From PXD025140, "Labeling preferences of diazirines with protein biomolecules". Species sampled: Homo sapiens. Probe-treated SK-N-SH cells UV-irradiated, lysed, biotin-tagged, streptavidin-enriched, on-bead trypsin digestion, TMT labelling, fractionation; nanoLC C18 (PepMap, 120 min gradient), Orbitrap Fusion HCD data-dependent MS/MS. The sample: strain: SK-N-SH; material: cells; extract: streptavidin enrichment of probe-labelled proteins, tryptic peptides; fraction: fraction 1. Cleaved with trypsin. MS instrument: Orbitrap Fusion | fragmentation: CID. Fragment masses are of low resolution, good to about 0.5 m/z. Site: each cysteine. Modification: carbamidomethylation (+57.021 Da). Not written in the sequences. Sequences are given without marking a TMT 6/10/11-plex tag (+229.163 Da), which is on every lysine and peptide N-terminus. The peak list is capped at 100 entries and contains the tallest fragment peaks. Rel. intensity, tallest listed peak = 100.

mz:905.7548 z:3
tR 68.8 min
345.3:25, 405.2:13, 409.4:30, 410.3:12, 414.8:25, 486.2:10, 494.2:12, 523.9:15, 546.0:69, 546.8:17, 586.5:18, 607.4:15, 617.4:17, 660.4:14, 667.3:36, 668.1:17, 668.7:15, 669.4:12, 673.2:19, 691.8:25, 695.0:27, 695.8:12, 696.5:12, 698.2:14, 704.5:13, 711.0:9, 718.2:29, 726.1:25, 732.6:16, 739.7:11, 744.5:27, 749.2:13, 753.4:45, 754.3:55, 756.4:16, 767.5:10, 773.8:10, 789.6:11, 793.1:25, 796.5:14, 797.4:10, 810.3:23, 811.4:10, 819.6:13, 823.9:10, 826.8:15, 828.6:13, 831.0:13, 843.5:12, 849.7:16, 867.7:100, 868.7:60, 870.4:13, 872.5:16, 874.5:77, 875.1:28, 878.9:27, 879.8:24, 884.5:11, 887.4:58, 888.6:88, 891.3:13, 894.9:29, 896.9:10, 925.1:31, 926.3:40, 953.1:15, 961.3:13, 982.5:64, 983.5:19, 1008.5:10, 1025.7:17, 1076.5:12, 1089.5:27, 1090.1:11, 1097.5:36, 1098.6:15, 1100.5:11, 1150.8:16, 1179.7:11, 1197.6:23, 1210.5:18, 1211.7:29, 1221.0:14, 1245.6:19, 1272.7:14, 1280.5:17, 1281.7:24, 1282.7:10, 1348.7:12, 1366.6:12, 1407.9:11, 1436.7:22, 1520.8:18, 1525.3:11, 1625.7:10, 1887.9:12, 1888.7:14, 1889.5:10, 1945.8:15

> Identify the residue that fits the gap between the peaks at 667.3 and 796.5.
Here the gap is 129.2, a match for glutamate (E) with its residue mass of 129.0.

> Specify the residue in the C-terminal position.
Arginine [R].

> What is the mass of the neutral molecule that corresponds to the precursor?
In daltons, 2714.243, from (m/z − 1.00728) × 3.

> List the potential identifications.
DRVIDFDENTALDDAEEESFR (confidence 99%)

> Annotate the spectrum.
- 867.7: b13++
- 546.0: b7++
- 982.5: y8
- 753.4: b11++
- 667.3: y5
- 1097.5: y9
- 925.1: b14++
- 409.4: y3
- 718.2: b10++
- 744.5: b11-H2O++
- 1089.5: b17++
- 691.8: y12++
- 345.3: b1
- 414.8: b5++
- 1281.7: y11
- 1197.6: b19++
- 810.3: b12++
- 983.5: y8 13C
- 1210.5: y10
- 1098.6: y9 13C
- 796.5: y6
- 828.6: b5
- 749.2: y13++
- 1887.9: y16
- 696.5: b4-NH3
- 1625.7: y14
- 1282.7: y11 13C

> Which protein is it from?
Reticulocalbin-2 (RCN2, Q14257), residues 128 to 148.

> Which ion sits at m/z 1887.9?
m/z 1887.9 is assigned as y16, that is, the last 16 residues (FDENTALDDAEEESFR), charge 1+.